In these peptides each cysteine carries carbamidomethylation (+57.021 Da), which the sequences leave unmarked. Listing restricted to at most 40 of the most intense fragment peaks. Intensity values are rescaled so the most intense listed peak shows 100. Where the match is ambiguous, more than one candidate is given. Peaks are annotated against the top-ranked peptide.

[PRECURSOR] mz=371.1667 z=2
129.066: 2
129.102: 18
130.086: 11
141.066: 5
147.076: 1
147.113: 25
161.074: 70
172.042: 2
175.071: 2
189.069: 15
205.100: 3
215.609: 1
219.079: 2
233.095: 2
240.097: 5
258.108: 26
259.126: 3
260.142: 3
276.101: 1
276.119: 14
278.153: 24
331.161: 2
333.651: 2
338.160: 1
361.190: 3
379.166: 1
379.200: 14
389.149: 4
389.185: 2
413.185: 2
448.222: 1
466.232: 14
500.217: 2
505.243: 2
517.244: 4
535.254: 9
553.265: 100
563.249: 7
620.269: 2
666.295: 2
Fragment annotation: y1-H2O at 129.102; y1-NH3 at 130.086; internal-SS-CO at 147.076; y1 at 147.113; a2 at 161.074; internal-SS at 175.071; b2 at 189.069; internal-TM-CO at 205.100; internal-MS at 219.079; internal-TM at 233.095; internal-SST-H2O at 258.108; y2-H2O at 260.142; b3 at 276.101; internal-SST at 276.119; y2 at 278.153; y6-H2O++ at 333.651; y3-H2O at 361.190; y3 at 379.200; y4-H2O at 448.222; y4 at 466.232; y5-H2O at 535.254; y5 at 553.265; y6-H2O at 666.295
Leading candidate: GMSSTMK
Reliability: 99%
Modified residues: none
Calculated monoisotopic mass: 740.3197 Da
Intensity explained: 89%
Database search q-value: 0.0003
Termini: one end was not made by the enzyme
Order not shown by the fragments: G1-M2

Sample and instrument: Proteins were subjected to digestion with trypsin. The mass spectrometer used was Orbitrap Exploris 480, with HCD as the fragmentation method.